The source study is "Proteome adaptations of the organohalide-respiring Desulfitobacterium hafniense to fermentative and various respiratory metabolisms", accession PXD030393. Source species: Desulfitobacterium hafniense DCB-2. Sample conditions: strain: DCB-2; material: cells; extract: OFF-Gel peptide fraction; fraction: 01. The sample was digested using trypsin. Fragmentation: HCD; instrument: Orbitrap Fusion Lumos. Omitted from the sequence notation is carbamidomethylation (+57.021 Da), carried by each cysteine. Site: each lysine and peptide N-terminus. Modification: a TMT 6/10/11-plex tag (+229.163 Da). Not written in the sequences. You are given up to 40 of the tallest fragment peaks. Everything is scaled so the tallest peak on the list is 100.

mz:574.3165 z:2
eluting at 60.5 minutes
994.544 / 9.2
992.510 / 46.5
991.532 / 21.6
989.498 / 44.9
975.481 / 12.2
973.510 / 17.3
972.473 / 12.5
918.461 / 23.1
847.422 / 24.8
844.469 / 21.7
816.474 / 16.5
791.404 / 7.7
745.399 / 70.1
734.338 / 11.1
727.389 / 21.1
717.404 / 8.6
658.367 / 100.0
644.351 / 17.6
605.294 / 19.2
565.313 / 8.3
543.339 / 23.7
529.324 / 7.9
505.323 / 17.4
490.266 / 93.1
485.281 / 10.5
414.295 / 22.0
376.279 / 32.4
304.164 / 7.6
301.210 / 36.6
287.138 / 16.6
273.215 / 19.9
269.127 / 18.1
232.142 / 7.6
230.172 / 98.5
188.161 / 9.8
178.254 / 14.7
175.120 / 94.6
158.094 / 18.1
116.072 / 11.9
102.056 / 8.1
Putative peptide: ALEDSVER - 99%
Monoisotopic mass: 1146.6084 Da; Matched intensity: 70%; Taxon: Desulfitobacterium hafniense; Observed mass: 1146.618 Da; Peptide ends: one end was not made by the enzyme; Residues whose order the peaks leave open: none
Labelled peaks: 102.056 E immonium, 158.094 y1-NH3, 175.120 y1, 230.172 intact tag, 273.215 a1, 287.138 y2-NH3, 301.210 b1, 304.164 y2, 414.295 b2, 490.266 y4, 543.339 b3, 565.313 parent-H2O^2, 605.294 y5, 658.367 b4, 717.404 a5, 727.389 b5-H2O, 734.338 y6, 745.399 b5, 816.474 a6, 844.469 b6, 847.422 y7, 973.510 b7